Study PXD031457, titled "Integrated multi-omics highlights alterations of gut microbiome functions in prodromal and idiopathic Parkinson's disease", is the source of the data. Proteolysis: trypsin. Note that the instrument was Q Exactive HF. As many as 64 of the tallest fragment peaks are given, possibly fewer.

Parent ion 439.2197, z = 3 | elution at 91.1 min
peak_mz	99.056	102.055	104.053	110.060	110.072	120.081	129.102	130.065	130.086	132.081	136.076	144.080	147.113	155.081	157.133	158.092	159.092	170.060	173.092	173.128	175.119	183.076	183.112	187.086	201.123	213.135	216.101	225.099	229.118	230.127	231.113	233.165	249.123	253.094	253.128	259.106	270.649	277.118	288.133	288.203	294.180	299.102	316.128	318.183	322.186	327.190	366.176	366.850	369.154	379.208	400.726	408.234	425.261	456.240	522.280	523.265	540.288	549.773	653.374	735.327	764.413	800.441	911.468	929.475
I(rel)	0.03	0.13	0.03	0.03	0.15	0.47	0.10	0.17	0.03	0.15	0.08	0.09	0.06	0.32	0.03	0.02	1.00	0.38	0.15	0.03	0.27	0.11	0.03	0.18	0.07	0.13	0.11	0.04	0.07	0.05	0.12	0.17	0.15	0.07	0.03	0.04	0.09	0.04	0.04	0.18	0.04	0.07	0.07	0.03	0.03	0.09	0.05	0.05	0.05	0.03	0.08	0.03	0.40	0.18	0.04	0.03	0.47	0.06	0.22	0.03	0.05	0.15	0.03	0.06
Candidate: EAWEFIDHLR
Certainty: 99%
Mods: none
Monoisotopic mass: 1314.6357 Da
Error: +1.2 ppm
Matched intensity: 68%
Backbone bonds with an ion: 7 of 9
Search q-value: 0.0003
Precursor neutral mass: 1314.637 Da
Fragment matches:
159.092 imm. W
120.081 imm. F
540.288 y4
425.261 y3
175.119 y1
653.374 y5
456.240 y7-H2O++
288.203 y2
800.441 y6
173.092 a2
249.123 EF-CO internal
110.072 imm. H
102.055 a1
213.135 y3++
183.076 b2-H2O
270.649 y4++
327.190 y5++
400.726 y6++
253.094 DH internal
316.128 WE internal
201.123 ID-CO internal
229.118 ID internal
549.773 y8-NH3++
929.475 y7
369.154 b3-H2O
366.176 IDH internal
288.133 WE-CO internal
225.099 DH-CO internal
277.118 EF internal
259.106 EF-H2O internal
522.280 y4-H2O
408.234 y3-NH3
523.265 y4-NH3
911.468 y7-H2O
318.183 y5-H2O++
158.092 y1-NH3